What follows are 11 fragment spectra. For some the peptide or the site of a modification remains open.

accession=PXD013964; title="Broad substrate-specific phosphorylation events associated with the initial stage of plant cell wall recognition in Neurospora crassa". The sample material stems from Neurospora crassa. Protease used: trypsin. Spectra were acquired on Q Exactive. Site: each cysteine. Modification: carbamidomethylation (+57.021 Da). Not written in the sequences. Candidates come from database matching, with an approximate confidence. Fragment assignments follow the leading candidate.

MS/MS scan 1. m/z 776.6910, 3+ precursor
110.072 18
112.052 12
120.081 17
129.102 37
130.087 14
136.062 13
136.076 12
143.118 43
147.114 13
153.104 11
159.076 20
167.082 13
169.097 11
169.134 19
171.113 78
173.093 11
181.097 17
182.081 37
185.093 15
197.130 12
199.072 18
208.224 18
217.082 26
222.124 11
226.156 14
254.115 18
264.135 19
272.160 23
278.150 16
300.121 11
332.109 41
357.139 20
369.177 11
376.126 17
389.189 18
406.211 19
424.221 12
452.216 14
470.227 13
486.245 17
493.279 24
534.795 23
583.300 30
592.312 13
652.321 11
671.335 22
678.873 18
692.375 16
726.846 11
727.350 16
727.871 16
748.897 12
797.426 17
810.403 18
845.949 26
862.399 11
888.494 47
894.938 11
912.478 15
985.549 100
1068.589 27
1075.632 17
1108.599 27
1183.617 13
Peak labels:
110.072,H immonium
129.102,y1-H2O
130.087,y1-NH3
143.118,a2
147.114,y1
153.104,b2-H2O
171.113,b2
272.160,b3
278.150,y2
389.189,y3-NH3
406.211,y3
671.335,y5
748.897,y13-H3PO4++
797.426,y14-H3PO4++
845.949,y15-H3PO4++
894.938,y15++
912.478,y7
1108.599,y9
ID: VATTS(+79.97)PPPHAT(+79.97)PVLQHQQMK (probable, 85%); or VATT(+79.97)SPPPHAT(+79.97)PVLQHQQMK (unlikely, 10%)
Modifications: phosphorylation on S5 and phosphorylation on T11 | Monoisotopic mass: 2327.0535 Da | Intensity explained: 32% | Protein's organism: Neurospora crassa | Measured neutral mass: 2327.051 Da

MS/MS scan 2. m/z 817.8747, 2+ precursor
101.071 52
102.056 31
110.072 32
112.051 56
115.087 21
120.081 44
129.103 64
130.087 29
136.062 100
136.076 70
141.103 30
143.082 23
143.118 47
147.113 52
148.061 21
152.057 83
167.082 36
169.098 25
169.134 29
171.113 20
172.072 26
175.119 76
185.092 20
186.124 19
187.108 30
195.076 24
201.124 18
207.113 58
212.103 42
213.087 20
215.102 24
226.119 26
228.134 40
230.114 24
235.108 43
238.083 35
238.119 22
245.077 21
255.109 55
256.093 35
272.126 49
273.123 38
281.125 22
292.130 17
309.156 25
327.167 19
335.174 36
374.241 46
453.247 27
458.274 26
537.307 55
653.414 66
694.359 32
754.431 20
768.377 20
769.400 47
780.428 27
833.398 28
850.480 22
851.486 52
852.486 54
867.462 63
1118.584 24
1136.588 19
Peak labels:
101.071,Q immonium
129.103,y1-H2O
130.087,y1-NH3
136.076,Y immonium
147.113,y1
172.072,b2
228.134,GGL internal
255.109,b3-H2O
256.093,b3-NH3
273.123,b3
374.241,y4
537.307,y5
780.428,y8
867.462,y9
1136.588,y12-H3PO4
ID: NGTQT(+79.97)SVSSGVYGGLK (possible, 60%); or NGTQTS(+79.97)VSSGVYGGLK (possible, 40%)
Protein's organism: Neurospora crassa | Measured neutral mass: 1633.735 Da

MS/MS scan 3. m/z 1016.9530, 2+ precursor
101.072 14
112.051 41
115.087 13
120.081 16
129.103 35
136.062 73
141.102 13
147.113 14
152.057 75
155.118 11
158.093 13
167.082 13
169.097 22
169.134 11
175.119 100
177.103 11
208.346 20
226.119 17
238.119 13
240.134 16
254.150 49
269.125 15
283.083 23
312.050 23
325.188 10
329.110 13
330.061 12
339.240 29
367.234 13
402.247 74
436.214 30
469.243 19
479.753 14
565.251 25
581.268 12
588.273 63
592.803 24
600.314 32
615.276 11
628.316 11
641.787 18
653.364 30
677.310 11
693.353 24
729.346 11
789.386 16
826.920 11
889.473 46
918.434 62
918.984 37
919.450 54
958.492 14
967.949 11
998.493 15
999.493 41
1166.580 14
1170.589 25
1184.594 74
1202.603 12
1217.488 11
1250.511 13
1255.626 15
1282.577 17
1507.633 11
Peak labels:
101.072,Q immonium
158.093,y1-NH3
175.119,y1
254.150,b3-H3PO4
367.234,b4-H3PO4
436.214,y4
479.753,y9-H3PO4++
565.251,y5
592.803,y11-H3PO4++
628.316,y12-H3PO4++
641.787,y11++
653.364,b7-H3PO4
677.310,y12++
693.353,y6
889.473,y8
958.492,y9-H3PO4
1184.594,y11-H3PO4
1255.626,y12-H3PO4
1282.577,y11
ID: LAS(+79.97)LSQAPES(+79.97)PVKESSSR (likely, 65%); or LASLS(+79.97)QAPES(+79.97)PVKESSSR (unlikely, 30%)
Protein's organism: Neurospora crassa | Measured neutral mass: 2031.891 Da

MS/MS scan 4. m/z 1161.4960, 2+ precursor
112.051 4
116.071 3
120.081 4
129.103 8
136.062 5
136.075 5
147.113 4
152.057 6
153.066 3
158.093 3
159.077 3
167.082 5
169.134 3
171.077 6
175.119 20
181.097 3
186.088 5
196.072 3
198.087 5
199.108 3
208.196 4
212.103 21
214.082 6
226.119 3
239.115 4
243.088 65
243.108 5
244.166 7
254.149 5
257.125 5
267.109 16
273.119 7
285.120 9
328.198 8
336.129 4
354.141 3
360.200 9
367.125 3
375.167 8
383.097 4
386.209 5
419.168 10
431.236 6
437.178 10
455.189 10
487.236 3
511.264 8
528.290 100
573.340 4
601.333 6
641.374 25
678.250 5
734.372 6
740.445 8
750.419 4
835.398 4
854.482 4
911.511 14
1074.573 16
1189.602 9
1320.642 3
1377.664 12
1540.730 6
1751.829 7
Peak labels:
136.075,Y immonium
158.093,y1-NH3
159.077,AS internal
175.119,y1
181.097,TP-H2O internal
186.088,GQ internal
199.108,TP internal
212.103,PN internal
214.082,b3-H3PO4
226.119,PAG internal
257.125,AGQ internal
285.120,b4-H3PO4
360.200,y3
375.167,PNY internal
383.097,b4
431.236,y4
511.264,y5-NH3
528.290,y5
641.374,y6
740.445,y7
854.482,y8
911.511,y9
1074.573,y10
1189.602,y11
1320.642,y12
1377.664,y13
1540.730,y14
1751.829,y16
ID: S(+79.97)SGASTPNYGMDYGNVLPAGQR (possible, 55%); or SS(+79.97)GASTPNYGMDYGNVLPAGQR (unlikely, 35%); or SSGAST(+79.97)PNYGMDYGNVLPAGQR (unlikely, 5%)
Protein's organism: Neurospora crassa | Measured neutral mass: 2320.977 Da

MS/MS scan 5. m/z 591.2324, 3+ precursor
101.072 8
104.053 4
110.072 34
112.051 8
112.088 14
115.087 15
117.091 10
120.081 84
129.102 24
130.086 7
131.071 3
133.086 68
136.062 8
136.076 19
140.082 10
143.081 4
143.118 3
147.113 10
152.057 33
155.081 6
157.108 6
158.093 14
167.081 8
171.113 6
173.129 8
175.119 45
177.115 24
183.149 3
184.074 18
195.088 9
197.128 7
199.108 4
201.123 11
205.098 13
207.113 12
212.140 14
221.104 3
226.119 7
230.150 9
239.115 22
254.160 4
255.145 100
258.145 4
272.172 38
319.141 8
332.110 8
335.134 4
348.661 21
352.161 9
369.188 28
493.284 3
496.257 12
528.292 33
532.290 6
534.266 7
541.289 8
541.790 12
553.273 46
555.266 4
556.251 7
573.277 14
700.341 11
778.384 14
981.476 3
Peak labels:
104.053,M immonium
110.072,H immonium
112.088,R-NH3 immonium
120.081,F immonium
157.108,y1-H2O
158.093,y1-NH3
175.119,y1
221.104,b2-H2O
239.115,b2
496.257,y4
553.273,y5
700.341,y6
ID: THTT(+79.97)MSMDSFGSSFR (possible, 40%); or THT(+79.97)TMSMDSFGSSFR (unlikely, 25%); or THTTMS(+79.97)MDSFGSSFR (unlikely, 15%); or THTTMSMDS(+79.97)FGSSFR (unlikely, 5%)
Protein's organism: Neurospora crassa | Measured neutral mass: 1770.675 Da

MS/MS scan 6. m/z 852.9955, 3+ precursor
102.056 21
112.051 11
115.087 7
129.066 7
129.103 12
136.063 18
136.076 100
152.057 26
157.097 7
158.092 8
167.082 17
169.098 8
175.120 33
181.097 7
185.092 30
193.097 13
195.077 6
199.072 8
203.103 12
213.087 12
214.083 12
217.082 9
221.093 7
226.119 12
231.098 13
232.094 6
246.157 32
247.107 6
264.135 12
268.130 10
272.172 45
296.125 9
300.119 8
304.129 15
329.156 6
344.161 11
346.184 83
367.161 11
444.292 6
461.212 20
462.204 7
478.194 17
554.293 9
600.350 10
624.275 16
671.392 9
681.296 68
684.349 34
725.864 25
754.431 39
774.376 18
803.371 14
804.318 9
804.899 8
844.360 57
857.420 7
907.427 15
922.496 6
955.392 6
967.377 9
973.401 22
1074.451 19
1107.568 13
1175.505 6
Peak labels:
102.056,E immonium
136.076,Y immonium
158.092,y1-NH3
175.120,y1
185.092,PD-CO internal
193.097,GY-CO internal
199.072,SE-H2O internal
203.103,TT internal
213.087,PD internal
214.083,b3-H2O
217.082,SE internal
221.093,GY internal
231.098,ET internal
232.094,b3
304.129,y5-NH3++
329.156,y3-NH3
346.184,y3
461.212,y4
478.194,b5-H3PO4
624.275,y5
681.296,y6
804.318,b9-H3PO4
844.360,y7
955.392,y8-H2O
967.377,b10-H3PO4
973.401,y8
1074.451,y9
1175.505,y10
ID: SSGYT(+79.97)PDGGYSETTTEYGYDGNR (likely, 75%); or SSGYTPDGGYS(+79.97)ETTTEYGYDGNR (unlikely, 5%); or S(+79.97)SGYTPDGGYSETTTEYGYDGNR (unlikely, 5%); or SS(+79.97)GYTPDGGYSETTTEYGYDGNR (unlikely, 5%)
Protein's organism: Neurospora crassa | Measured neutral mass: 2555.965 Da

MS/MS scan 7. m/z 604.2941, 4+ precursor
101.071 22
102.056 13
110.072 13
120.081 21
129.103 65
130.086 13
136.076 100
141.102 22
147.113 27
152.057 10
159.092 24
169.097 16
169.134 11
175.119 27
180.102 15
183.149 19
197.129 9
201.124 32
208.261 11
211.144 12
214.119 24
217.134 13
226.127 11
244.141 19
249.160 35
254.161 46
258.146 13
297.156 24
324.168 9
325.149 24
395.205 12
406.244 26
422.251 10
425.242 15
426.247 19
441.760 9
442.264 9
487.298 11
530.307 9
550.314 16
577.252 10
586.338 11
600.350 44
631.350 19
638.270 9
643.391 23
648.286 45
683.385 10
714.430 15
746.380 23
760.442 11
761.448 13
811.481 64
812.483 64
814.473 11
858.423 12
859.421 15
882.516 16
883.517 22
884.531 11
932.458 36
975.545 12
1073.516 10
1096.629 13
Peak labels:
101.071,Q immonium
102.056,E immonium
120.081,F immonium
129.103,y1-H2O
130.086,y1-NH3
136.076,Y immonium
147.113,y1
226.127,b2-H2O
244.141,b2
258.146,y2-NH3
426.247,b4-H3PO4
600.350,y11++
638.270,b5
ID: RSS(+79.97)INNENGYPFGRPVLASQK (likely, 75%); or RS(+79.97)SINNENGYPFGRPVLASQK (unlikely, 10%)
Protein's organism: Neurospora crassa | Measured neutral mass: 2413.147 Da

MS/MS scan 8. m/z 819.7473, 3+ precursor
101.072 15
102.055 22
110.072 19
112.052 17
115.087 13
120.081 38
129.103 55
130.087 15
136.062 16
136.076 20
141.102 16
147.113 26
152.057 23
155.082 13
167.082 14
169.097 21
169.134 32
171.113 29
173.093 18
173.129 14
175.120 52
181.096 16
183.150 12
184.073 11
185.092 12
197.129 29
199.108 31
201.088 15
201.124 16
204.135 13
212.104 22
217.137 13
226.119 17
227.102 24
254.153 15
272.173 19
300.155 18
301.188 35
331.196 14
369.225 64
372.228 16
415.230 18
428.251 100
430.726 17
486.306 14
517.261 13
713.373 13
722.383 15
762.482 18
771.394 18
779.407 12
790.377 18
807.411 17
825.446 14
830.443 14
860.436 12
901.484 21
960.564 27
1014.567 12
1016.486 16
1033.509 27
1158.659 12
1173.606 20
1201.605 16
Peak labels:
101.072,a1
102.055,E immonium
175.120,y1
272.173,y2
300.155,TPT internal
369.225,y3
430.726,y7++
517.261,b9++
790.377,b7-NH3
807.411,b7
860.436,y7
960.564,y9-H3PO4
1016.486,b9-NH3
1033.509,b9
1158.659,y11-H3PO4
1173.606,a11
1201.605,b11
ID: QEQRPPAPEPAPTPTPVKS(+79.97)PPR (probable, 85%)
Modifications: phosphorylation on S19 | Monoisotopic mass: 2456.2213 Da | Intensity explained: 28% | Protein's organism: Neurospora crassa | Measured neutral mass: 2456.220 Da

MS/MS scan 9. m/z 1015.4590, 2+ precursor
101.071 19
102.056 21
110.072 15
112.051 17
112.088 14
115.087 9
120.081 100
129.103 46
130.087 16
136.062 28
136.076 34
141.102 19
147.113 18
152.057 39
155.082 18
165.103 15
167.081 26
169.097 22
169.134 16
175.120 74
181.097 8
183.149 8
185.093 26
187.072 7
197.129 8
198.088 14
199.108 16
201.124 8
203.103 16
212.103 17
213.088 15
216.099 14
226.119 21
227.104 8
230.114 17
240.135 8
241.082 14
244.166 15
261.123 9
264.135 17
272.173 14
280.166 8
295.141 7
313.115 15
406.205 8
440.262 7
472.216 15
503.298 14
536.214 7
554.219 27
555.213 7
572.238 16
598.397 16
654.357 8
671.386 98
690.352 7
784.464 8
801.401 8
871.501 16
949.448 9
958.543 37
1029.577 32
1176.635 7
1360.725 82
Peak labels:
101.071,Q immonium
112.088,R-NH3 immonium
120.081,F immonium
141.102,PA-CO internal
169.097,PA internal
175.120,y1
185.093,b2-H2O
198.088,SQ-H2O internal
201.124,SL internal
203.103,b2
216.099,SQ internal
226.119,QP internal
503.298,y4
572.238,b6-H3PO4
654.357,y6-NH3
671.386,y6
784.464,y7
871.501,y8
958.543,y9
1029.577,y10
1176.635,y11
1360.725,y13
ID: TTGDS(+79.97)QPSFASSLPASQLR (likely, 75%); or T(+79.97)TGDSQPSFASSLPASQLR (unlikely, 5%); or TT(+79.97)GDSQPSFASSLPASQLR (unlikely, 5%)
Protein's organism: Neurospora crassa | Measured neutral mass: 2028.903 Da

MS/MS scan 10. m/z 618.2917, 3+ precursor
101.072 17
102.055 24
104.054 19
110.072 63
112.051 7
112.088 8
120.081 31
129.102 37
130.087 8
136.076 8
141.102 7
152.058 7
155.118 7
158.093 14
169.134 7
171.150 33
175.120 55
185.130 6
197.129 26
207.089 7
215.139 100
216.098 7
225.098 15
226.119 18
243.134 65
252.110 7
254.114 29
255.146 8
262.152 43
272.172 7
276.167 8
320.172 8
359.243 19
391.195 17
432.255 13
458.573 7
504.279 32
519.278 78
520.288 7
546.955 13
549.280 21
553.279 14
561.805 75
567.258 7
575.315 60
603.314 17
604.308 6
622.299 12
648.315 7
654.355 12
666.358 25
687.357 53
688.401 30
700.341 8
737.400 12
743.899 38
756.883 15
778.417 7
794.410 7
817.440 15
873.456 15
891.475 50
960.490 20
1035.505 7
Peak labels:
101.072,Q immonium
102.055,E immonium
110.072,H immonium
112.088,R-NH3 immonium
120.081,F immonium
158.093,y1-NH3
175.120,y1
215.139,a2
226.119,PGA internal
243.134,b2
432.255,y4
549.280,y11-H3PO4++
666.358,y6
700.341,y14-H3PO4++
737.400,y7
756.883,y15-H3PO4++
794.410,y8
873.456,y9-H2O
891.475,y9
960.490,y10-H3PO4
ID: IELSQSHS(+79.97)PGAFSASVR (confident, 99%)
Modifications: phosphorylation on S8 | Monoisotopic mass: 1851.8516 Da | Intensity explained: 41% | Protein's organism: Neurospora crassa | Measured neutral mass: 1851.853 Da

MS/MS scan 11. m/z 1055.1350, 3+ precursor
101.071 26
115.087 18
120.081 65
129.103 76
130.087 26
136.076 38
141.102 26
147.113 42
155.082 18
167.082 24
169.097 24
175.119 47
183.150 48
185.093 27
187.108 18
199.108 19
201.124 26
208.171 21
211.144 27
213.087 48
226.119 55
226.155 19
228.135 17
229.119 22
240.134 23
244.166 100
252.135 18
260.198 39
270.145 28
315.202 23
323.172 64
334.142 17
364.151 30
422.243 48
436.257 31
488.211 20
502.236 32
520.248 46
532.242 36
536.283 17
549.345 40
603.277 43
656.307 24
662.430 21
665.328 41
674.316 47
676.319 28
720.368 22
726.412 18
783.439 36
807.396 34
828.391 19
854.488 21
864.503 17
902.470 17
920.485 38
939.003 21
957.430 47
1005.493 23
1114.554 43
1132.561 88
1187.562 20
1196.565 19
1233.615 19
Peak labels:
101.071,Q immonium
120.081,F immonium
136.076,Y immonium
169.097,b2-H2O
175.119,y1
187.108,b2
240.134,AAP internal
270.145,b3-H3PO4
323.172,PPQ internal
334.142,FDA internal
422.243,PPQV internal
502.236,y5-H2O
520.248,y5
532.242,b5-H3PO4
536.283,PPQVN internal
603.277,b6-H3PO4
665.328,PPQVNE internal
674.316,b7-H3PO4
720.368,y7
807.396,y8
902.470,y9-H2O
920.485,y9
1114.554,y11-H2O
1132.561,y11
1187.562,y22-H2O++
1196.565,y22++
1233.615,y12
ID: SVT(+79.97)FDAAPPQVNEYEMATPDLSSIGSNSR (possible, 50%); or S(+79.97)VTFDAAPPQVNEYEMATPDLSSIGSNSR (unlikely, 35%)
Protein's organism: Neurospora crassa | Measured neutral mass: 3162.383 Da